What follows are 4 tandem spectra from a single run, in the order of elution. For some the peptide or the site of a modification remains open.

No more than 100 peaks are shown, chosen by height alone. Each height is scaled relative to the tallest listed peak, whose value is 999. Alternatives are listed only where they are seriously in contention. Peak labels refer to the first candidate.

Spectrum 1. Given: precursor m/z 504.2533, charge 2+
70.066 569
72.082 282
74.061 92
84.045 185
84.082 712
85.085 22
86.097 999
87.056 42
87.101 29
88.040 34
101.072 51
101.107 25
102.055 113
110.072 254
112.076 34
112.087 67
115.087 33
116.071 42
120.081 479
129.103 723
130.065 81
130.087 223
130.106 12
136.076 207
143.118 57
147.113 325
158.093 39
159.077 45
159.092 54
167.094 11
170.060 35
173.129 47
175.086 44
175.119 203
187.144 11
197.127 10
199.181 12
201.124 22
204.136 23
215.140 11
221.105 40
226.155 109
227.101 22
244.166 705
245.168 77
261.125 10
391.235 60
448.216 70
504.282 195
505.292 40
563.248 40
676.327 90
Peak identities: nothing assigned
ID: not identified

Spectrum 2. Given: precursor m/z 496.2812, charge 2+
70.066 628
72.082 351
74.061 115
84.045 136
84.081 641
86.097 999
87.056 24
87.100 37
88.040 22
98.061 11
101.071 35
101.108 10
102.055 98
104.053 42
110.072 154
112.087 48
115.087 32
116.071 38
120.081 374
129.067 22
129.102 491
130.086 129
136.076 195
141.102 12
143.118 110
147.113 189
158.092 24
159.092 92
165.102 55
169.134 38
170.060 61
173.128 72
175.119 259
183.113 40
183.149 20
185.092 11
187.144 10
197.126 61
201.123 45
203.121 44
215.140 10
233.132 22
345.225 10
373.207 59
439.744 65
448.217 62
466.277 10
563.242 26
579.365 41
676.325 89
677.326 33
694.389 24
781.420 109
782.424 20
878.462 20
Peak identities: nothing assigned
ID: no reliable match

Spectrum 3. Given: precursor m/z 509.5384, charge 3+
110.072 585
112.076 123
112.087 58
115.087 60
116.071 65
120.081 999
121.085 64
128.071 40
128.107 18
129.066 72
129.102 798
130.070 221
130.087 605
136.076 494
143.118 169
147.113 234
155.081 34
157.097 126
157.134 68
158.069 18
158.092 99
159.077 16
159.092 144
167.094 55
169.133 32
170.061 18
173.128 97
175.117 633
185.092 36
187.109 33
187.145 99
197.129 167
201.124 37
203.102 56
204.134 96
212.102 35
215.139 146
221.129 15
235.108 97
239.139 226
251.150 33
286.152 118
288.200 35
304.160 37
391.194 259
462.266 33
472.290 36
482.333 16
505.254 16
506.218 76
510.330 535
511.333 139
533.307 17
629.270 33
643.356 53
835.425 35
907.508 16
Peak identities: nothing assigned
ID: unidentified

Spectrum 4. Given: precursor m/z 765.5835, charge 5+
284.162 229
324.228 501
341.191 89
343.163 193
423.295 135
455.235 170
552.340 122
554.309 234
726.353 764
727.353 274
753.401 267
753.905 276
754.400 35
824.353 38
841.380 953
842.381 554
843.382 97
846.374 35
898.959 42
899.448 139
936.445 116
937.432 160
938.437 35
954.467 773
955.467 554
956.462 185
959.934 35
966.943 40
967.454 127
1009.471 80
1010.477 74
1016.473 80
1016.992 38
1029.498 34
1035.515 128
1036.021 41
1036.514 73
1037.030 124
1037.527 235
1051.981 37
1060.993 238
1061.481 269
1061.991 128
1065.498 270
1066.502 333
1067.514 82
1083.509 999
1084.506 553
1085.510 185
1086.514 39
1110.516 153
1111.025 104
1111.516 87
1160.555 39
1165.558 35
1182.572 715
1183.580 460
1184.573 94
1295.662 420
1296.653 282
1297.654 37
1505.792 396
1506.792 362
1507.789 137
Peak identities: nothing assigned
ID: unidentified

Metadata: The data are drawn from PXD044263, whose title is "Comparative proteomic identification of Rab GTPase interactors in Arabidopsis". The analysed material came from Arabidopsis thaliana. Conditions of this sample: strain: Col-0; material: roots; treatment: naphthyl acetic acid; dose: 5 µM; time: 3 days after treatment (17 days growth); medium: 0.3x Murashige and Skoog, 1% sucrose, liquid; extract: anti-GFP co-immunoprecipitation of crosslinked microsomes. The peptides result from digestion with trypsin. MS instrument: Q Exactive.